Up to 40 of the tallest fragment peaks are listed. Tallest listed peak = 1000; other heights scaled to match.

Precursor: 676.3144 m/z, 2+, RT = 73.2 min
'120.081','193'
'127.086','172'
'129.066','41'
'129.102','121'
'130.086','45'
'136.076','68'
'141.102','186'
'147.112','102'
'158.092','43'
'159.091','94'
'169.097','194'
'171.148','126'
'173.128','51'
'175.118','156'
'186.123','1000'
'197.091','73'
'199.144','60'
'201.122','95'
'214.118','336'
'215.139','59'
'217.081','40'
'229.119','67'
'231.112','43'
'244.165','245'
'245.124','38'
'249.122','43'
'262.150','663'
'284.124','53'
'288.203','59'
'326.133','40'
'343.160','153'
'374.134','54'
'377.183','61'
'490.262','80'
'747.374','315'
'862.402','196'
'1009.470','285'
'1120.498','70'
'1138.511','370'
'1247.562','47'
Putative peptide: NVEFDAWLDSR
Certainty: almost certain, 99%
Chemical formula: C60H86N16O20
Calculated monoisotopic mass: 1350.6204 Da
Mass error: -4.6 ppm
Bond coverage: 7 of 10
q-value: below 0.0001
Species: Mus musculus
Neutral mass: 1350.614 Da
Residues the ladder does not order: N1-V2, A6-W7, L8-D9
Assignments: 175.12 y1 +R | 262.15 y2 +S | 490.26 y4 +LD | 747.37 y6 +AW | 862.40 y7 +D | 1009.47 y8 +F | 1138.51 y9 +E | 214.12 b2 +NV | 343.16 b3 +E | 158.09 y1-NH3 | 245.12 y2-NH3 | 1120.50 y9-H2O | 197.09 b2-NH3 | 326.13 b3-NH3 | 186.12 a2 | 201.12 internal VE-CO | 229.12 internal VE | 120.08 imm. F | 159.09 imm. W

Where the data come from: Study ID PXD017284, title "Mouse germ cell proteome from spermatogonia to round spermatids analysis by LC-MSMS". Organism of origin: Mus musculus. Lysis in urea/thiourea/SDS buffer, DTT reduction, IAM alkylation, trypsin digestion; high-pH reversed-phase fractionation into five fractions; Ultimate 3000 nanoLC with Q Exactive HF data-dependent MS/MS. Experimental condition: material: male germ cells; fraction: fraction 1. Cleaved with trypsin. The instrument in this experiment was Q Exactive HF; ions were fragmented by HCD.